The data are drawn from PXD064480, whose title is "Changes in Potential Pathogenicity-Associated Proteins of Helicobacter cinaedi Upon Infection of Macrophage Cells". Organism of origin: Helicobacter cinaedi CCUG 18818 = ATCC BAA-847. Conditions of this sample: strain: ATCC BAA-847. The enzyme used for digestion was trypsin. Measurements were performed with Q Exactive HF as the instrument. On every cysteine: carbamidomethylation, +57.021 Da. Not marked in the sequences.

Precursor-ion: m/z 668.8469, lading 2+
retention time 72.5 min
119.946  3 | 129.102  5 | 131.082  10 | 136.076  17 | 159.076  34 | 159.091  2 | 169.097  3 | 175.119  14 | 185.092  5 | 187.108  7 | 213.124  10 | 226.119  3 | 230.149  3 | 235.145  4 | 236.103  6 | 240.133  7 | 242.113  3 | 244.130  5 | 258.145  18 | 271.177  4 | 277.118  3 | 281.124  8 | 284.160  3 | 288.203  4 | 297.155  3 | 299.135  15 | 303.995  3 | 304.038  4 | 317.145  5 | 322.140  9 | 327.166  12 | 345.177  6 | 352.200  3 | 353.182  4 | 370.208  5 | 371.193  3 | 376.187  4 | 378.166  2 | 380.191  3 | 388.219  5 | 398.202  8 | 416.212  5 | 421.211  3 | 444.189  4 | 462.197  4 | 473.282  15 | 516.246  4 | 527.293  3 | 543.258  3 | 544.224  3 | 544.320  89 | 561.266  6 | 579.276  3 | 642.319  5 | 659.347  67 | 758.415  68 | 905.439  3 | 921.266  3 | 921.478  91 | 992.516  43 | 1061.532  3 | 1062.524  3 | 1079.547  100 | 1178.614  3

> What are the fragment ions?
{"y1 +R": 175.12, "y2 +L": 288.20, "y4 +GQ": 473.28, "y5 +A": 544.32, "y6 +D": 659.35, "y7 +V": 758.42, "y8 +Y": 921.48, "y9 +A": 992.52, "y10 +S": 1079.55, "y11 +V": 1178.61, "b2 +TG": 159.08, "b3 +V": 258.15, "b4 +S": 345.18, "b5 +A": 416.21, "b6 +Y": 579.28, "y2-NH3": 271.18, "y5-NH3": 527.29, "y6-NH3": 642.32, "y10-H2O": 1061.53, "y10-NH3": 1062.52, "b3-H2O": 240.13, "b4-H2O": 327.17, "b5-H2O": 398.20, "b6-H2O": 561.27, "a2": 131.08, "a3": 230.15, "a5": 388.22, "VS-H2O internal": 169.10, "VS internal": 187.11, "GVS-H2O internal": 226.12, "GVS internal": 244.13, "SAY internal": 322.14, "AGQL internal": 370.21, "YVD internal": 378.17, "VSAY internal": 421.21, "immonium Y": 136.08}

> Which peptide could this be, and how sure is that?
#1 TGVSAYVDAGQLR - 99%

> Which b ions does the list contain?
b2, b3, b4, b5 and b6.

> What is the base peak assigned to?
The signal at m/z 1079.547 is annotated y10: the last 10 residues (SAYVDAGQLR), charge 1+.

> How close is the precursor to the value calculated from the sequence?
m/z (calc) = 668.8464; error = +0.7 ppm.